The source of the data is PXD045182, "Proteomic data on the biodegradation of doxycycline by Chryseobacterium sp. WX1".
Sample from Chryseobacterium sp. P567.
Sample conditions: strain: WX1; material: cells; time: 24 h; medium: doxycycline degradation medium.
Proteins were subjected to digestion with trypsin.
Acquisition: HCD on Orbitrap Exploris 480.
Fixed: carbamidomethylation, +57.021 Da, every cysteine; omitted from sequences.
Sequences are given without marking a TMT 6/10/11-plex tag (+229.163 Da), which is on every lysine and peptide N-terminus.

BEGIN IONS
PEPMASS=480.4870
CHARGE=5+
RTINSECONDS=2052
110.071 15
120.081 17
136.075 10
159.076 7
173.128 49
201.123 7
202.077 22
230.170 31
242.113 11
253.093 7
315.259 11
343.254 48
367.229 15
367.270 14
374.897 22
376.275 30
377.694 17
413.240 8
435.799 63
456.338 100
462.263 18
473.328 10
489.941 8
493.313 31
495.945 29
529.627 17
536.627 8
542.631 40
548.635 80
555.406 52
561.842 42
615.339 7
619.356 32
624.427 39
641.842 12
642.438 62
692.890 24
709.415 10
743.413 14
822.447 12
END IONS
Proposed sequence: ILVSIGTTFDHDHKK (99%)
Mods: only the fixed ones
Calculated mass: 2397.3989 Da
Error: -0.1 ppm
Order not shown by the fragments: none
What each peak is:
- imm. H, 110.071
- imm. F, 120.081
- GT internal, 159.076
- SI-28 internal, 173.128
- SI internal, 201.123
- whole tag, 230.170
- DH internal, 253.093
- a1, 315.259
- b1, 343.254
- y2^2, 367.270
- y5^3, 374.897
- y1, 376.275
- y6^3, 413.240
- y3^2, 435.799
- b2, 456.338
- y7^3, 462.263
- y4^2, 493.313
- y8^3, 495.945
- y9^3, 529.627
- y10^3, 548.635
- b3, 555.406
- y5^2, 561.842
- y12^3, 615.339
- y6^2, 619.356
- b4-18, 624.427
- b4, 642.438
- y7^2, 692.890
- y8^2, 743.413
- y10^2, 822.447